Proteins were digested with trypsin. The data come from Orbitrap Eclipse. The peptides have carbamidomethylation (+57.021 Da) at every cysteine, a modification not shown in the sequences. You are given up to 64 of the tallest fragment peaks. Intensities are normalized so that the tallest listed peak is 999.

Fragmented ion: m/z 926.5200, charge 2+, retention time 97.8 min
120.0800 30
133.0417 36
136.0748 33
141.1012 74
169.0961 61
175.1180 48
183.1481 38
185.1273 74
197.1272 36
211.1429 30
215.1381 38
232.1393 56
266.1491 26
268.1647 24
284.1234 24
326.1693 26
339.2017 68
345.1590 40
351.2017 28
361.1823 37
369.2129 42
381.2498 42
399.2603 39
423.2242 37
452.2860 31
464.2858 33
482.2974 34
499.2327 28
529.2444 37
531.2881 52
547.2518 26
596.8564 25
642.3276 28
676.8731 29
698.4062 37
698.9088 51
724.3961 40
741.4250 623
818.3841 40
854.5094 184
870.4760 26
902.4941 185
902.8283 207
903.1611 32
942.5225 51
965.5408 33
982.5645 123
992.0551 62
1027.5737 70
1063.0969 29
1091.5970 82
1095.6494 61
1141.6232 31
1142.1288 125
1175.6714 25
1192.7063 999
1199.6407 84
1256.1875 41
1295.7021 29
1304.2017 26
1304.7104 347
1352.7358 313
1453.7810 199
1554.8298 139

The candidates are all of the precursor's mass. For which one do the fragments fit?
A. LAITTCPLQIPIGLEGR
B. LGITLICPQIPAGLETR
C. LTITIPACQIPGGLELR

Answer: A (LAITTCPLQIPIGLEGR).

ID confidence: 99%
Interpreted peaks:
m/z 175.1180: y1
m/z 232.1393: y2
m/z 361.1823: y3
m/z 531.2881: y5
m/z 741.4250: y7
m/z 854.5094: y8
m/z 982.5645: y9
m/z 1095.6494: y10
m/z 1192.7063: y11
m/z 596.8564: y11 2+
m/z 1352.7358: y12
m/z 676.8731: y12 2+
m/z 1453.7810: y13
m/z 1554.8298: y14
m/z 185.1273: b2
m/z 399.2603: b4
m/z 870.4760: b8
m/z 724.3961: y7-NH3
m/z 965.5408: y9-NH3
m/z 1175.6714: y11-NH3
m/z 381.2498: b4-H2O
m/z 482.2974: b5-H2O
m/z 642.3276: b6-H2O
m/z 183.1481: int. PL-CO
m/z 197.1272: int. IT-H2O
m/z 211.1429: int. PL
m/z 215.1381: int. IT
m/z 268.1647: int. PIG
m/z 339.2017: int. PLQ
m/z 452.2860: int. PLQI
m/z 499.2327: int. CPLQ
m/z 133.0417: imm. C(cam)